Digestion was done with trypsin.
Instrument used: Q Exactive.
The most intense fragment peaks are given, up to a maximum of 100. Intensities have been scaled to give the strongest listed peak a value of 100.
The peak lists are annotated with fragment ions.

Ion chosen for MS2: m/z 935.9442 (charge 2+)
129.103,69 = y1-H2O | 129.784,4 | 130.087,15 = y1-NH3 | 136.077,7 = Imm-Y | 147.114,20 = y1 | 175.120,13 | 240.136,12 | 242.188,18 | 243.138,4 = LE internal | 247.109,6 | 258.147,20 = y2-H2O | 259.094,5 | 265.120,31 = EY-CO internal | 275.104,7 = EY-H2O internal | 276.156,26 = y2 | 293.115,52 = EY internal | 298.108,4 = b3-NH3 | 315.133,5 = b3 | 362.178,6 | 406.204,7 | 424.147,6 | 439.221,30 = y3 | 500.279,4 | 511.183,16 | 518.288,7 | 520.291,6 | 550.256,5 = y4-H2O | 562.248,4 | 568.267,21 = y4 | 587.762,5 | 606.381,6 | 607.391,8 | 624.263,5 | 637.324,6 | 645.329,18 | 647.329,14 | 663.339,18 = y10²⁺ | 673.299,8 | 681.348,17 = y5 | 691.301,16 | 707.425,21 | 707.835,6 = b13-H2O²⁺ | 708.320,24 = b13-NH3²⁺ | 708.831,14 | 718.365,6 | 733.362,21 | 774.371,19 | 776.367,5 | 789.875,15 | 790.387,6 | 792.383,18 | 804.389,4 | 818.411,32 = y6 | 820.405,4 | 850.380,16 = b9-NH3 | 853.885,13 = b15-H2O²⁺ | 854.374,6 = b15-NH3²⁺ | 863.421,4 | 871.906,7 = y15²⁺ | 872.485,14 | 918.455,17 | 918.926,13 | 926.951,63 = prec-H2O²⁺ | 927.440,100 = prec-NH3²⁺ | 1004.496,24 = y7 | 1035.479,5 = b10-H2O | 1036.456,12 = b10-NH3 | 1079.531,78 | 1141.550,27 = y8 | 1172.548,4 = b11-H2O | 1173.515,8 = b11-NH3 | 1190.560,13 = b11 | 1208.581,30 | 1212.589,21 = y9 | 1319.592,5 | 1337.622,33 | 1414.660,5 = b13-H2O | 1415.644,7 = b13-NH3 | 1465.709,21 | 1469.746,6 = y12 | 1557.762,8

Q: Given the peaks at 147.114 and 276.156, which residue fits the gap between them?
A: Spacing 129.042 -> glutamate (E), residue mass 129.043.

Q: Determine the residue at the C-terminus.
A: Lysine, written K.

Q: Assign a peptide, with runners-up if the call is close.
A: QEGSGSIAHWHLEYEK
Match confidence: 85%
Could also be: QGESGSIAHWHLEYEK (5%)
Different peptides fit this precursor.